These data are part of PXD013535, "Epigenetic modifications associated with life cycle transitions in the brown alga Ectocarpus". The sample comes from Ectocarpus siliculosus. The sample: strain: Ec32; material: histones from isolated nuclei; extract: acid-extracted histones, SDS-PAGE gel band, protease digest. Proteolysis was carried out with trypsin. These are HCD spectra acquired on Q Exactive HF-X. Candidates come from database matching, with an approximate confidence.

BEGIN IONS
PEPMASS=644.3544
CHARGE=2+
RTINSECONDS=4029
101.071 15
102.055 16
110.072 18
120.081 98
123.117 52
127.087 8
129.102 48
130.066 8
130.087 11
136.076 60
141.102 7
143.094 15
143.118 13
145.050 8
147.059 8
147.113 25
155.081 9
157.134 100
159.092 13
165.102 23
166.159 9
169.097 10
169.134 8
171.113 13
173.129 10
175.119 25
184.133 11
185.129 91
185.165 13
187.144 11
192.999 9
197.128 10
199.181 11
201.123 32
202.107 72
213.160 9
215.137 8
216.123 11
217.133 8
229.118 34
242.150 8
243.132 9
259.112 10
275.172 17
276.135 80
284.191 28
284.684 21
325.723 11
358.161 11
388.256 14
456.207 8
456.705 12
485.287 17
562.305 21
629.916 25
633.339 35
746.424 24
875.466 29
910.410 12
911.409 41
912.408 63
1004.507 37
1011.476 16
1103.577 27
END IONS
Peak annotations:
147.113 y1
275.172 y3
388.256 y4
562.305 y5
633.339 y6
746.424 y7
875.466 y8
1004.507 y9
1103.577 y10
185.129 b2
129.102 y1-H2O
130.087 y1-NH3
201.123 y2-NH3
157.134 a2
242.150 internal LGA
358.161 internal VEE
102.055 E immonium
Likeliest peptide: AIVEELAC[Propionamide]LGAK 90%
Chemical formula: C56H98N14O18S
Monoisotopic mass: 1286.6904 Da
Error: +3.0 ppm
Share of listed intensity explained: 36%
Bonds covered: 9 of 11
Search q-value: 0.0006
Measured neutral mass: 1286.694 Da